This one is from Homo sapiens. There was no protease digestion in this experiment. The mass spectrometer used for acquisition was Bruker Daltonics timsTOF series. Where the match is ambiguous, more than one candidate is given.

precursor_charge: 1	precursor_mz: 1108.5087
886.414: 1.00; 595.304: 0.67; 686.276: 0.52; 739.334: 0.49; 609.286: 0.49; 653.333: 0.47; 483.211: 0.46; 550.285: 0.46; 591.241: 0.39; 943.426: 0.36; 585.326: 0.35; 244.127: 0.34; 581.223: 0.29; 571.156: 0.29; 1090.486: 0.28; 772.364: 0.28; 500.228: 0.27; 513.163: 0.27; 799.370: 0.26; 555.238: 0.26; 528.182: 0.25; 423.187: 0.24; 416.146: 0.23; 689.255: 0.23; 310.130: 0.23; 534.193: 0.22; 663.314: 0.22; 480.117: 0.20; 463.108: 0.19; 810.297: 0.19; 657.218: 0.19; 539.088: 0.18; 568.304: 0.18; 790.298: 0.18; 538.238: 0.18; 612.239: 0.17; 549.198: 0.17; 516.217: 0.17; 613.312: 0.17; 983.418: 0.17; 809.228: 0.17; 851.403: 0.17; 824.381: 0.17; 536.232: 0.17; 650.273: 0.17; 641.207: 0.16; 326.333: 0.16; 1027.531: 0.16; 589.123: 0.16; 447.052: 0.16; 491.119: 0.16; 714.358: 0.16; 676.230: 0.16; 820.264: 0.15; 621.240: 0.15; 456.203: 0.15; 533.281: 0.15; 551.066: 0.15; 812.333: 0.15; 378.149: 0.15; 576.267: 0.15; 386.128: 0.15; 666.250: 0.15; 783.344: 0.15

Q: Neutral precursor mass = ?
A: Neutral mass = 1 × (m/z − 1.00728) = 1107.501 Da.

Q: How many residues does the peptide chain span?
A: Peptide length = 10 residues.

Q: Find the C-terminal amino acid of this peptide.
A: Phenylalanine, symbol F.

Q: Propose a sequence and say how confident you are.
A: QEIEIGESGF
Posterior probability: 99%

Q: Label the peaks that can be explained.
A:
y3+	310.130
b4+	500.228
b5-H2O+	595.304
y6+	609.286
b5+	613.312
b7+	799.370
y8+	851.403
b8+	886.414
b9+	943.426
prec-H2O+	1090.486

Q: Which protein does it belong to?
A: F-box only protein 22 (FBXO22, Q8NEZ5), residues 166 to 175.

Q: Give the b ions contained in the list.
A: b4, b5, b7, b8 and b9.

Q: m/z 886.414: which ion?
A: The peak at m/z 886.414 is b8+: the first 8 residues (QEIEIGES), charge 1+.